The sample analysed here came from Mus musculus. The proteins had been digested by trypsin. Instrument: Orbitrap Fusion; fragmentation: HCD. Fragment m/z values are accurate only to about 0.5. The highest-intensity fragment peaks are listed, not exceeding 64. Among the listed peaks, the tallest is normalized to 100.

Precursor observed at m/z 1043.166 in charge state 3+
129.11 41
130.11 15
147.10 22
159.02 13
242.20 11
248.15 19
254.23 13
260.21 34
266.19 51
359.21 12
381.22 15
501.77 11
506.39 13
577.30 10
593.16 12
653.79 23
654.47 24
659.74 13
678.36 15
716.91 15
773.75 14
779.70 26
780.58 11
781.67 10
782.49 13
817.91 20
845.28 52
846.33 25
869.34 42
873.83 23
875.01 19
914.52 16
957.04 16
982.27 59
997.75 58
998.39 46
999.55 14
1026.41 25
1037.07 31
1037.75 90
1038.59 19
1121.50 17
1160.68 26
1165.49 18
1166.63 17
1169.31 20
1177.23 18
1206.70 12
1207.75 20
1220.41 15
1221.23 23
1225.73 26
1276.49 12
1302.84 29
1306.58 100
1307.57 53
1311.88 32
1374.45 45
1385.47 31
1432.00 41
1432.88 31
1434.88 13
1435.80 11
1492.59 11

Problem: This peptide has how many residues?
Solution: 28 residues in total.

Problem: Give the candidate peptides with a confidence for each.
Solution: HKDGSYSAFGDQNGEREGNTWLTAFVLK
Match probability: 99%

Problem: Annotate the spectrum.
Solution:
- y17++, 982.27
- y27+++, 997.75
- b2+, 266.19
- y25++, 1374.45
- y1-H2O+, 129.11
- y26++, 1432.00
- y2+, 260.21
- b24++, 1311.88
- b25++, 1385.47
- parent-H2O+++, 1037.07
- b22++, 1225.73
- y1+, 147.10
- b21++, 1169.31
- b2-H2O+, 248.15
- b11+, 1165.49
- y21++, 1177.23
- b26+++, 957.04
- y6+, 678.36
- y22++, 1220.41
- b3+, 381.22
- y4+, 506.39
- b26++, 1434.88
- immonium W, 159.02
- b12-NH3+ or b23++, 1276.49
- y3+, 359.21
- y2-H2O+, 242.20
- y5+, 577.30

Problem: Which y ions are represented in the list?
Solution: y1, y2, y3, y4, y5, y6, y17, y21, y22, y25, y26 and y27.